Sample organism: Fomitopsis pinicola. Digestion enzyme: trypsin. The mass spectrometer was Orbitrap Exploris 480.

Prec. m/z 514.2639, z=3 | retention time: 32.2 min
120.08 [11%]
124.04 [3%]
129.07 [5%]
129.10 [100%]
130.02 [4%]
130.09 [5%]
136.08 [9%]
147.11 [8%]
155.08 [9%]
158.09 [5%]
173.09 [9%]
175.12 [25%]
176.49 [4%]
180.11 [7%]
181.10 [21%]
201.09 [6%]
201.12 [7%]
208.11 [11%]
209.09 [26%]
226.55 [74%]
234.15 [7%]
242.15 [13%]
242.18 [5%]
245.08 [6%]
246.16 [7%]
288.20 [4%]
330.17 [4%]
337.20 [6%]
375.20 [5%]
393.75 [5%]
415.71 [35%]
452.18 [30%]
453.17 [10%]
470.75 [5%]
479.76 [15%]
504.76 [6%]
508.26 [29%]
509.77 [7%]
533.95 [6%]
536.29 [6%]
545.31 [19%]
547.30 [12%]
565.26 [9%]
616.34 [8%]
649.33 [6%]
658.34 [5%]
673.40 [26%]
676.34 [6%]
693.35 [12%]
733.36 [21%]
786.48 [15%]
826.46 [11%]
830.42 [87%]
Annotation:
* 830.42 = y7
* 415.71 = y7++
* 452.18 = b4-H2O
* 508.26 = precursor-H2O+++
* 209.09 = b2-NH3
* 175.12 = y1
* 733.36 = y6
* 479.76 = y8++
* 547.30 = y4
* 693.35 = b6-H2O
* 208.11 = b2-H2O
* 155.08 = int. PG
* 565.26 = b5-H2O
* 245.08 = int. ED
* 536.29 = y9++
* 676.34 = y5
* 649.33 = y11-H2O++
* 242.18 = int. LK
* 658.34 = y11++
* 470.75 = y8-H2O++
* 158.09 = y1-NH3
* 330.17 = y5-NH3++
Peptide call: QPEDLKPGEC(+57.02)LVR
Estimated probability: 0.99
Also possible: -
PTMs: carbamidomethylation on C10
Calculated monoisotopic mass: 1539.7715 Da
Mass error: -1.1 ppm
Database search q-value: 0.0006
Order not fixed by the main ion series: Q1-P2, E3-D4, C10-V12